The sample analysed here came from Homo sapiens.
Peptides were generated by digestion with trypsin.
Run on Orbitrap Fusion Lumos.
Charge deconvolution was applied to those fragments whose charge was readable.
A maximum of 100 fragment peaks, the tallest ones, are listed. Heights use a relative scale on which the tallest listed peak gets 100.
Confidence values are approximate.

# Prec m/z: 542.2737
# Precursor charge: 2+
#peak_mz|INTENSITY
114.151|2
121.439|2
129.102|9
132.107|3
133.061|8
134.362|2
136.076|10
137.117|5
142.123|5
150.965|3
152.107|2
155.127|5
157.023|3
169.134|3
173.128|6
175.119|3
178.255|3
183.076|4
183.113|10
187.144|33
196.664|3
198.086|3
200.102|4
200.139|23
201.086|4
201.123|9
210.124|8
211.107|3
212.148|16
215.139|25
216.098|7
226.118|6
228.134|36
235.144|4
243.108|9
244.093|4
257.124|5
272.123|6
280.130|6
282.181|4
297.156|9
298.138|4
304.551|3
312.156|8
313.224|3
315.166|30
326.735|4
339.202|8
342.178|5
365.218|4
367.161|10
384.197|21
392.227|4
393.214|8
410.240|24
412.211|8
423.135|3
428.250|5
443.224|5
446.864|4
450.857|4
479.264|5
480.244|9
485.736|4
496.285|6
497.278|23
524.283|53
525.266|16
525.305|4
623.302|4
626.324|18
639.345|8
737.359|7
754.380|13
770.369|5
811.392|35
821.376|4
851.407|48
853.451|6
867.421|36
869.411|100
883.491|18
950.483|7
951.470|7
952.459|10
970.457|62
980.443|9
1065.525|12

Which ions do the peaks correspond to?
y(1): 155.127
y(2): 212.148
y(4): 384.197
y(5): 497.278
y(6): 626.324
y(7): 754.380
y(8): 869.411
y(9): 970.457
y(9)^2: 485.736
b(2): 215.139
y(1)-H2O: 137.117
y(5)-H2O: 479.264
y(7)-NH3: 737.359
y(8)-H2O: 851.407
b(3)-H2O: 312.156
a(2): 187.144

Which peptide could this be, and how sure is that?
LTDQEIGDGK(+8.01)
ID confidence: 0.99

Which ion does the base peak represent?
The signal at m/z 869.411 corresponds to y(8), namely the last 8 residues (DQEIGDGK), charge 1+.